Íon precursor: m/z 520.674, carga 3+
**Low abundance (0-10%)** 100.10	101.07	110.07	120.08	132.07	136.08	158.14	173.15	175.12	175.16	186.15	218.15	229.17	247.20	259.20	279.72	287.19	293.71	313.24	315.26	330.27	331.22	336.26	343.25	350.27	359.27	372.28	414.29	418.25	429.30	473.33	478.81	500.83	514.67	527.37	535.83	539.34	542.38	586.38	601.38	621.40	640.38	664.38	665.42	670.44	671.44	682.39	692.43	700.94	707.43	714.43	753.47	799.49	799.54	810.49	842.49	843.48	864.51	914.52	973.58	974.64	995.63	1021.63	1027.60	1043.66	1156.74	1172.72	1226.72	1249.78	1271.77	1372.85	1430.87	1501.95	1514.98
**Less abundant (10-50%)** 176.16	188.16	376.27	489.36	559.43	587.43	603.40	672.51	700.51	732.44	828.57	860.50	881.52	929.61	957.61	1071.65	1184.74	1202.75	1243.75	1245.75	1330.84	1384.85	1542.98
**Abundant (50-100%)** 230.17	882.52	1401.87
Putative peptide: [+229.1629]-K[+229.1629]IQENLK[+229.1629]
ID confidence: 95%
Modifications: a TMT 6/10/11-plex tag on the N-terminus, a TMT 6/10/11-plex tag on K1 and a TMT 6/10/11-plex tag on K7 | Formula: C62[13C]12H129N14[15N]3O18 | Calculated monoisotopic mass: 1559.0015 Da | Explained intensity: 47% | Bonds covered: 6 of 6 | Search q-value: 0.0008 | Neutral mass: 1559.000 Da | Stretches of unproven order: none
Fragment assignments: {"y1 +K[+229.1629]": 376.27, "y2 +L": 489.36, "y3 +N": 603.40, "y4 +E": 732.44, "y5 +Q": 860.50, "y6 +I": 973.58, "b1 +[+229.1629]-K[+229.1629]": 587.43, "b2 +I": 700.51, "b3 +Q": 828.57, "b4 +E": 957.61, "b5 +N": 1071.65, "b6 +L": 1184.74, "y3-NH3": 586.38, "y4-H2O": 714.43, "y5-H2O": 842.49, "y5-NH3": 843.48, "a1": 559.43, "a2": 672.51, "a4": 929.61, "a5": 1043.66, "a6": 1156.74, "parent-H2O+++": 514.67, "immonium Q": 101.07, "tag ion": 230.17}

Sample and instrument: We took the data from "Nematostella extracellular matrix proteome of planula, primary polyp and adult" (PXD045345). The sample under study is from Nematostella vectensis. Recorded for this sample: material: decellularized mesoglea (extracellular matrix). Enzyme: trypsin. Acquired on Q Exactive.